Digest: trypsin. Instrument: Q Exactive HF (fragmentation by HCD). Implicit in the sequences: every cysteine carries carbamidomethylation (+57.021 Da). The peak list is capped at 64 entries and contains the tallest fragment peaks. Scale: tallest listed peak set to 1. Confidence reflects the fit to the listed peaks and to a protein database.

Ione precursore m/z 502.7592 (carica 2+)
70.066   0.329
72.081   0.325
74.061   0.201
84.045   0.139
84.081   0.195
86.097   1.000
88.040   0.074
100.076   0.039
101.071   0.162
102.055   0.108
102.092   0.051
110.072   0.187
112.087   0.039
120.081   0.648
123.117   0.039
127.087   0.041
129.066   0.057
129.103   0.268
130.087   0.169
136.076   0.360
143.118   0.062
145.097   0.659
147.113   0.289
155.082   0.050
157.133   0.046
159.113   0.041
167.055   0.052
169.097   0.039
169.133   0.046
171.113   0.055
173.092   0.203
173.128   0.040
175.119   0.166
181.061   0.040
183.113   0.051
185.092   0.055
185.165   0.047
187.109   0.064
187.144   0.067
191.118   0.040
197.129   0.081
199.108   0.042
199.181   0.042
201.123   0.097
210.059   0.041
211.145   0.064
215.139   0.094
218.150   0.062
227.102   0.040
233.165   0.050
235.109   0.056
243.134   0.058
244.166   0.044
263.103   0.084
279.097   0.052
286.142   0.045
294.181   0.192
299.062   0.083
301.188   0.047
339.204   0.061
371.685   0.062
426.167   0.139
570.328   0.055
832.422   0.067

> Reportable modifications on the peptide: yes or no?
Negative.

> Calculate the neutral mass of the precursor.
Result 1003.504 Da; calc: (m/z − 1.00728) × 2.

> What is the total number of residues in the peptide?
8 residues.

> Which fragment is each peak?
m/z 147.113: y1
m/z 294.181: y2
m/z 570.328: y4
m/z 832.422: y6
m/z 173.092: b2
m/z 129.103: y1-H2O
m/z 130.087: y1-NH3
m/z 155.082: b2-H2O
m/z 74.061: a1
m/z 145.097: a2
m/z 235.109: int(FD-CO)
m/z 263.103: int(FD)
m/z 279.097: int(DY)
m/z 426.167: int(FDY)
m/z 84.081: imm. K-NH3
m/z 86.097: imm. L/I
m/z 88.040: imm. D
m/z 120.081: imm. F
m/z 136.076: imm. Y

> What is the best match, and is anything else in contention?
TAFDYIFK, probability 0.98